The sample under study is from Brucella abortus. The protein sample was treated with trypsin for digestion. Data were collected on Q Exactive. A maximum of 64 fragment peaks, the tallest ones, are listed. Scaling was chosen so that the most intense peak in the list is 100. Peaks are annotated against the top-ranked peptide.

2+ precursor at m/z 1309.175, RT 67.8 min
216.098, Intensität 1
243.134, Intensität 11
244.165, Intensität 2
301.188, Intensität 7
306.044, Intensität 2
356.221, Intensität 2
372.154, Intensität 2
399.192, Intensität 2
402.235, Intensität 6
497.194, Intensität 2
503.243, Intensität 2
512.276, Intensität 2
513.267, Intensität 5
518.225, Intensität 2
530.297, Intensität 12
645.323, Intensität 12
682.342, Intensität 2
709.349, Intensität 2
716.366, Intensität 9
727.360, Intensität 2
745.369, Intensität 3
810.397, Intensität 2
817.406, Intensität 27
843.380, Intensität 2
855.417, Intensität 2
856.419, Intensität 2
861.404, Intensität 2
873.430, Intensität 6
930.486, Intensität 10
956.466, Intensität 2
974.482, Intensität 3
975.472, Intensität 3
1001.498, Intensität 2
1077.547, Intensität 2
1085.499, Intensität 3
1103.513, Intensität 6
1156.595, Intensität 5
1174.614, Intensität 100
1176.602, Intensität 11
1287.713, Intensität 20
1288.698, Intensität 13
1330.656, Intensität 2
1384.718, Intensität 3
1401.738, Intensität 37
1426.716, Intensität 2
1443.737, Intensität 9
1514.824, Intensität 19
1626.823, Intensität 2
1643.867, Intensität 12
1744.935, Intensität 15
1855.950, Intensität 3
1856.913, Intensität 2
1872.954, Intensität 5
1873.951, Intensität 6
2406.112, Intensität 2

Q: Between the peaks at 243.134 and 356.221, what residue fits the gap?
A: The separation is 113.087, consistent with leucine or isoleucine (L/I) at residue mass 113.084.

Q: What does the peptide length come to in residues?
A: The peptide is 24 residues long.

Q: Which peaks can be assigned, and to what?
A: 244.165: y2, 301.188: y3, 402.235: y4, 530.297: y5, 645.323: y6, 716.366: y7, 817.406: y8, 930.486: y9, 1077.547: y10, 1174.614: y11, 1287.713: y12, 1401.738: y13, 1514.824: y14, 1643.867: y15, 1744.935: y16, 1872.954: y17, 243.134: b2, 356.221: b3, 745.369: b7, 873.430: b8, 974.482: b9, 1103.513: b10, 1330.656: b12, 1443.737: b13, 513.267: y5-NH3, 1156.595: y11-H2O, 1384.718: y13-NH3, 1626.823: y15-NH3, 1855.950: y17-NH3, 512.276: b5-H2O, 727.360: b7-H2O, 855.417: b8-H2O, 856.419: b8-NH3, 956.466: b9-H2O, 1085.499: b10-H2O, 1426.716: b13-NH3, 216.098: SQ internal, 1873.951: y17 M+1

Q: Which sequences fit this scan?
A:
- IELSSSQQTEINLPFITADQTGPK | 0.99

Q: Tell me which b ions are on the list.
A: b2, b3, b7, b8, b9, b10, b12 and b13.

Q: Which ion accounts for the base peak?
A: The m/z 1174.614 peak is y11, meaning the last 11 residues (PFITADQTGPK), charge 1+.

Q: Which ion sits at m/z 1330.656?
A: Assignment for m/z 1330.656: b12, i.e. the first 12 residues (IELSSSQQTEIN), charge 1+.

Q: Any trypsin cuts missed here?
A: The peptide contains none.